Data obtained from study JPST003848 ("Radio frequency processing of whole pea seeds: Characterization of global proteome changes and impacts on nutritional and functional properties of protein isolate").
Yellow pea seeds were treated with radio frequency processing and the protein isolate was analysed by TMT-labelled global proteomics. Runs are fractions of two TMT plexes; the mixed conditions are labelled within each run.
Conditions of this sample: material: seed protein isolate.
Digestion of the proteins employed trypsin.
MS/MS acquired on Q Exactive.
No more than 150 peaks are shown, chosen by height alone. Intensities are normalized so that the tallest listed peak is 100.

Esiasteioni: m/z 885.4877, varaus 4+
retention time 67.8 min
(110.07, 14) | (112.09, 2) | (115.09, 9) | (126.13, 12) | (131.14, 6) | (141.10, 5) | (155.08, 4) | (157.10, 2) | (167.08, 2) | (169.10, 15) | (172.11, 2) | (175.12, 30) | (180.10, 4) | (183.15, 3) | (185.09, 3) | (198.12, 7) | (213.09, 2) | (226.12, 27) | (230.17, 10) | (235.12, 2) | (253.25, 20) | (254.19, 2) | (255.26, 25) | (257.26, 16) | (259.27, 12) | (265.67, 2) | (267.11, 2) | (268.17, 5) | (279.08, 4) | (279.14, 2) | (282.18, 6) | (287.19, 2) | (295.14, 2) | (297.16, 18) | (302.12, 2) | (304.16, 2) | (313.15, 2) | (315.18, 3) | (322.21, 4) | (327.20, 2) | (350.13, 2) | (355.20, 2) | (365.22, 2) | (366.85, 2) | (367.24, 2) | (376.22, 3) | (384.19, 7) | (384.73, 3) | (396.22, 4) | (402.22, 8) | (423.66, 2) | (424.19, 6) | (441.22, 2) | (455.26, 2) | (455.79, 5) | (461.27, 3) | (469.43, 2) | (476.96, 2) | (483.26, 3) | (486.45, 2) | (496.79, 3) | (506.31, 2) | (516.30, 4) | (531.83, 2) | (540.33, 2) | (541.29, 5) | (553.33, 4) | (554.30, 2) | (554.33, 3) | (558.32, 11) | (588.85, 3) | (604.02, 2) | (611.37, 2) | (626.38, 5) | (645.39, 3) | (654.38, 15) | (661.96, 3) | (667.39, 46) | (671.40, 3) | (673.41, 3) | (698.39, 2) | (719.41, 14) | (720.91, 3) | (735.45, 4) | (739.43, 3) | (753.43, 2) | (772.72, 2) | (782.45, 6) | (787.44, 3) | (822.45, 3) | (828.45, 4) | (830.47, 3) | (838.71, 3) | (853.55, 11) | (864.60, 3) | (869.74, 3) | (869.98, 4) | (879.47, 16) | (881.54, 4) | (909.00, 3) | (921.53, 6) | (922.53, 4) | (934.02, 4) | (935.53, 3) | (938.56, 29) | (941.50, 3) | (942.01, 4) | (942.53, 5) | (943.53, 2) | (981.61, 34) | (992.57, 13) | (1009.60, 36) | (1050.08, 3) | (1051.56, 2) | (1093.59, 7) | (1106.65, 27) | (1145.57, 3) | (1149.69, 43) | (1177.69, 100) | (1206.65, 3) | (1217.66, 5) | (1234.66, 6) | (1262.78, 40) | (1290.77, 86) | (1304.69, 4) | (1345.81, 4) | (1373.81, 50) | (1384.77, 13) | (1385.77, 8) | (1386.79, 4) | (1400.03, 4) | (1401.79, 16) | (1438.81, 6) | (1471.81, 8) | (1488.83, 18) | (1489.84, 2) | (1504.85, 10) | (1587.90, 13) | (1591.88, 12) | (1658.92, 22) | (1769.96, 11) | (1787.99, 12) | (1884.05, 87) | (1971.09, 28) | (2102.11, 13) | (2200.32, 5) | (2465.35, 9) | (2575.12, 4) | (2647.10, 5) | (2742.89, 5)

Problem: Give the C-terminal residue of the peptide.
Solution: Arginine, symbol R.

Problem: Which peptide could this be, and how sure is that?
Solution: [TMT6plex]-GDRLPLGAPALM[Oxidation]MSPQAVSPGLVRPDLLHER (prob. 90%); else [TMT6plex]-GDRLPLGAPALMM[Oxidation]SPQAVSPGLVRPDLLHER (prob. 5%)

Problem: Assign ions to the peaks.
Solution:
110.07 → immonium H
112.09 → immonium R-NH3
126.13 → reporter
131.14 → reporter
141.10 → int. AP-CO
155.08 → int. PG
157.10 → int. SP-CO
167.08 → int. SP-H2O
169.10 → int. AP
175.12 → y1
185.09 → int. SP
198.12 → int. PQ-CO
213.09 → int. PD
226.12 → int. PQ
230.17 → intact tag
267.11 → int. HE
268.17 → int. PLG
279.08 → int. M[Oxidation]M
282.18 → int. PAL
287.19 → b1
295.14 → int. SPQ-H2O
297.16 → int. PQA
304.16 → y2
313.15 → int. SPQ
327.20 → b4-H2O++
355.20 → int. AVSP
367.24 → int. PGLV
376.22 → b5-NH3++
384.19 → int. SPQA
384.73 → b5++
396.22 → int. PQAV
402.22 → b2
424.19 → y3-NH3
441.22 → y3
461.27 → b7-NH3++
483.26 → int. PQAVS
496.79 → b8-NH3++
541.29 → b3-NH3
558.32 → b3
654.38 → b4-NH3
667.39 → y5
671.40 → b4
719.41 → b12++
828.45 → b14++
853.55 → a6
879.47 → y7
881.54 → b6
921.53 → b7-NH3
934.02 → y17-NH3++
938.56 → b7
942.53 → y17++
981.61 → a8
992.57 → b8-NH3
1009.60 → b8
1051.56 → y19++
1106.65 → b9
1149.69 → a10
1177.69 → b10
1262.78 → a11
1290.77 → b11
1373.81 → b12-CH4SO
1384.77 → y12-NH3
1385.77 → y12-NH3 M+1
1401.79 → y12
1471.81 → y13-NH3
1488.83 → y13
1489.84 → y13 M+1
1504.85 → b13-CH4SO
1587.90 → y14
1591.88 → b14-CH4SO
1658.92 → y15
1769.96 → y16-NH3
1884.05 → y17
1971.09 → y18
2102.11 → y19

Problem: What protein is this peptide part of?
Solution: Oil body-associated protein 2A (KIW84_015179, A0A9D5BQ22, Pisum sativum), residues 162 to 192.

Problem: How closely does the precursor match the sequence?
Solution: The m/z should be 885.4852 in theory, so the error is +2.9 ppm.

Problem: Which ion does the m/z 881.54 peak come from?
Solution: The ion b6 gives the peak at m/z 881.54; it corresponds to the first 6 residues (GDRLPL), charge 1+.